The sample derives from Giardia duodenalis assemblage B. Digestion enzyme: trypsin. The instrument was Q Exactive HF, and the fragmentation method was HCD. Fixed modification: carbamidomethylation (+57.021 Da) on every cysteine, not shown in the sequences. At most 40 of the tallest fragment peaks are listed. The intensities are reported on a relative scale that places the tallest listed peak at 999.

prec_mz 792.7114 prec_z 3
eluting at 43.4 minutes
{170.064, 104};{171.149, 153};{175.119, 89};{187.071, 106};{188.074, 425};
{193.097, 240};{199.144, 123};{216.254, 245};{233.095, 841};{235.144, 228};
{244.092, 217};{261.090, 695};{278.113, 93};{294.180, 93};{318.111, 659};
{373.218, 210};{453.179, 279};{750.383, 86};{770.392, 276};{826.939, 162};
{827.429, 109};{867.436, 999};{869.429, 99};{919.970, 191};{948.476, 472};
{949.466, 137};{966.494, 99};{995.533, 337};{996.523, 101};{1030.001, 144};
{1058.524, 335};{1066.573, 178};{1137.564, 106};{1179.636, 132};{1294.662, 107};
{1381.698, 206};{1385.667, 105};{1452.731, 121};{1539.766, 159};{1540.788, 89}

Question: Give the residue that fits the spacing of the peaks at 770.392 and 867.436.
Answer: A residue mass of 97.053, that of proline (P), matches the observed gap of 97.044.

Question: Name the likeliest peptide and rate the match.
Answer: {"MEGYGGELSASDLAKPFNQSFK": 0.99}

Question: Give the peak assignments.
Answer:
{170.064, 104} [?];{171.149, 153} [?];{175.119, 89} [?];{187.071, 106} [int EG];{188.074, 425} [?];
{193.097, 240} [?];{199.144, 123} [?];{216.254, 245} [?];{233.095, 841} [a2];{235.144, 228} [?];
{244.092, 217} [int GGE];{261.090, 695} [b2];{278.113, 93} [int GYG];{294.180, 93} [y2];{318.111, 659} [b3];
{373.218, 210} [?];{453.179, 279} [?];{750.383, 86} [?];{770.392, 276} [y6];{826.939, 162} [y15++];
{827.429, 109} [?];{867.436, 999} [y7];{869.429, 99} [?];{919.970, 191} [y17++];{948.476, 472} [y18++];
{949.466, 137} [?];{966.494, 99} [?];{995.533, 337} [y8];{996.523, 101} [?];{1030.001, 144} [y19++];
{1058.524, 335} [y20++];{1066.573, 178} [y9];{1137.564, 106} [?];{1179.636, 132} [y10];{1294.662, 107} [y11];
{1381.698, 206} [y12];{1385.667, 105} [?];{1452.731, 121} [y13];{1539.766, 159} [y14];{1540.788, 89} [?]